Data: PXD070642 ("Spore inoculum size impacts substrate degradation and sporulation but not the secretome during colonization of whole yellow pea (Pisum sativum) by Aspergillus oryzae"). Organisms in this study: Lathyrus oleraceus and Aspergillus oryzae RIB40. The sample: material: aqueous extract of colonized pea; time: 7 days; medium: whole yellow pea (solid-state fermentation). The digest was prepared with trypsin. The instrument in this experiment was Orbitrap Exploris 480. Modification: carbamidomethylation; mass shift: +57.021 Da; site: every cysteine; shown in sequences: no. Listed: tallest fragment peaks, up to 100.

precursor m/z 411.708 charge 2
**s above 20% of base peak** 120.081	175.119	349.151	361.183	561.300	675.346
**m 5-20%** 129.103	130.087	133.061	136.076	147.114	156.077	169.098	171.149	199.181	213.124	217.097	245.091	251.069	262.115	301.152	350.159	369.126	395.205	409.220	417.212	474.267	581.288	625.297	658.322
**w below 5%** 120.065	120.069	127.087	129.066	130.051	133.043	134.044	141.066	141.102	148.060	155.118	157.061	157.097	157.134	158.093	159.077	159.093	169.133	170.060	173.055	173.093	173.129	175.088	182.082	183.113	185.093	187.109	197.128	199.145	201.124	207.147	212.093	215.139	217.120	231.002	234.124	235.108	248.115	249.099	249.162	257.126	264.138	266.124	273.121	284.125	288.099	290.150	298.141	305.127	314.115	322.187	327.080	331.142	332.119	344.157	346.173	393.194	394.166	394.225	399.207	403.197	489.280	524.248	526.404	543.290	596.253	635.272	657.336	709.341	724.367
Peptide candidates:
- FNSLADR (almost certain, 99%)
Calculated monoisotopic mass: 821.4032 Da
Intensity explained: 50%
Cleavages seen: 6 of 6
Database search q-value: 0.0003
From protein: DNA, SC038 (AO090038000337, Q2U2S6)
Observed mass: 821.401 Da
Annotated peaks: y1 at 175.119, y2 at 290.150, y3 at 361.183, y4 at 474.267, y5 at 561.300, y6 at 675.346, b2 at 262.115, b3 at 349.151, y1-17 at 158.093, y2-17 at 273.121, y3-17 at 344.157, y5-18 at 543.290, y6-18 at 657.336, y6-17 at 658.322, b2-17 at 245.091, b3-18 at 331.142, a2 at 234.124, precursor-17(2+) at 403.197, int. SL-28 at 173.129, int. SL-18 at 183.113, int. SL at 201.124, imm(F) at 120.081